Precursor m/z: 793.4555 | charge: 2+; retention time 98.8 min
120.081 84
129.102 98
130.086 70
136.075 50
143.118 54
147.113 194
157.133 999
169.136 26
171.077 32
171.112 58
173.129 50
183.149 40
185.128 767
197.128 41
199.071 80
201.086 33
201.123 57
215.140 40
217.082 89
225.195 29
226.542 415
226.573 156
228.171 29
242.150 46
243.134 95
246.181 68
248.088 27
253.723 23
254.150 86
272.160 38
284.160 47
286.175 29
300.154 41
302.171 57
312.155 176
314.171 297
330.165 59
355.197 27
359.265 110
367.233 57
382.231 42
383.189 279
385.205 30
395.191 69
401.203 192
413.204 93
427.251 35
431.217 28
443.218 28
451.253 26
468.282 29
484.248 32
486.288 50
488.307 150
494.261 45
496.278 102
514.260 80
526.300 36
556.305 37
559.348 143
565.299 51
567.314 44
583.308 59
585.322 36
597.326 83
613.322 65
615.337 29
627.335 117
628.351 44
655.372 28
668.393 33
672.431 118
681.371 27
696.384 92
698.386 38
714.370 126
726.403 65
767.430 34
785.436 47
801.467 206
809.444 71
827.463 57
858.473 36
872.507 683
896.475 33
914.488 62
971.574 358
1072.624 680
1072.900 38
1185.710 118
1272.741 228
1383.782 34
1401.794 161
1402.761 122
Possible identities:
- AIESLTVAELAELVK (0.99)
Modified residues: none
Elemental formula: C71H124N16O24
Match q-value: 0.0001
Protein match: Large ribosomal subunit protein bL12 (rplL, H9UF10)
Neutral mass: 1584.896 Da
Peak identities:
y1-H2O 129.102
y1-NH3 130.086
internal VA-CO 143.118
y1 147.113
a2 157.133
internal VA 171.112
internal SL-CO 173.129
b2 185.128
internal LT-H2O 197.128
internal ES-H2O 199.071
internal AE 201.086
internal SL 201.123
internal LT 215.140
internal ES 217.082
y2-H2O 228.171
internal IE 243.134
y2 246.181
internal TVA-H2O 254.150
internal TVA 272.160
internal SLT-H2O 284.160
a3 286.175
internal VAE 300.154
internal SLT 302.171
internal IES-H2O 312.155
b3 314.171
internal IES 330.165
y3 359.265
b4-H2O 383.189
internal AELA 385.205
b4 401.203
internal LAEL 427.251
y9 2+ 486.288
y4 488.307
b5-H2O 496.278
y5 559.348
b6-H2O 597.326
b6 615.337
y6 672.431
b7-H2O 696.384
b8-H2O 767.430
b8 785.436
y7 801.467
y8 872.507
b9-H2O 896.475
b9 914.488
y9 971.574
y10 1072.624
y11 1185.710
y12 1272.741
y13-H2O 1383.782
y13 1401.794

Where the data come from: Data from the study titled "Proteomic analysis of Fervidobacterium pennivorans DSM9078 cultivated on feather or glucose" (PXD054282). Sample: Fervidobacterium pennivorans DSM 9078. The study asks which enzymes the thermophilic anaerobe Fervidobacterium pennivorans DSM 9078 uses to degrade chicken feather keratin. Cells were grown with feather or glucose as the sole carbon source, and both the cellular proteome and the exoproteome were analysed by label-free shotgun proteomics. Recorded for this sample: strain: DSM 9078; genome: CP003260. Protease used: trypsin. Source instrument: Orbitrap Exploris 480.